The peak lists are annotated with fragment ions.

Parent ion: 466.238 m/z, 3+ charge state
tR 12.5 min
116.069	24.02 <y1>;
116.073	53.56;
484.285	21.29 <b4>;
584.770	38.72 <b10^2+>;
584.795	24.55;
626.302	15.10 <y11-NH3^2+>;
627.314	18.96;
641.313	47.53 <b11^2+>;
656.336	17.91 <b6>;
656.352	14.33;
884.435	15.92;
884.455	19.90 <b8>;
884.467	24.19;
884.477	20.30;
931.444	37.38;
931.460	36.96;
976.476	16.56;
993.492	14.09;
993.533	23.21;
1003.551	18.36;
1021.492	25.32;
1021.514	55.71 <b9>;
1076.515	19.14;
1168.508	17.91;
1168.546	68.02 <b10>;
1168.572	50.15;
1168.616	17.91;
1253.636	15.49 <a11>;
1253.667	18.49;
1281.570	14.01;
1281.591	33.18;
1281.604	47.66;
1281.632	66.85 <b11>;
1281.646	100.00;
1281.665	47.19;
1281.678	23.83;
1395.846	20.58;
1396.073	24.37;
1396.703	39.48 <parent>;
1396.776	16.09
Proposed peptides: {"KLQNGDLDHM(+15.99)IP": 0.99}
Calculated mass: 1395.6816 Da; Share of listed intensity explained: 35%; Bond coverage: 6 of 11; Protein match: Metal cation symporter ZIP14 (SLC39A14, Q15043); Position in protein: 276-287; Protein's organism: Homo sapiens; Measured neutral mass: 1395.692 Da; Residues the ladder does not order: K1-N4, G5-D6, L7-D8

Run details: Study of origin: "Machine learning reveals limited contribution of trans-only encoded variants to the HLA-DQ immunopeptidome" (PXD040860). Sample origin: Homo sapiens. Recorded for this sample: run type: fraction series; strain: IHW09063; material: HLA-homozygous B lymphoblastoid cells; medium: RPMI with 15% fetal bovine serum and sodium pyruvate; extract: HLA-DQ-bound peptides (SPVL3 antibody affinity eluate); fraction: RP-HPLC fraction 21. Was there a digestion step? No, the peptides were measured without protease treatment. Which instrument? TripleTOF 5600.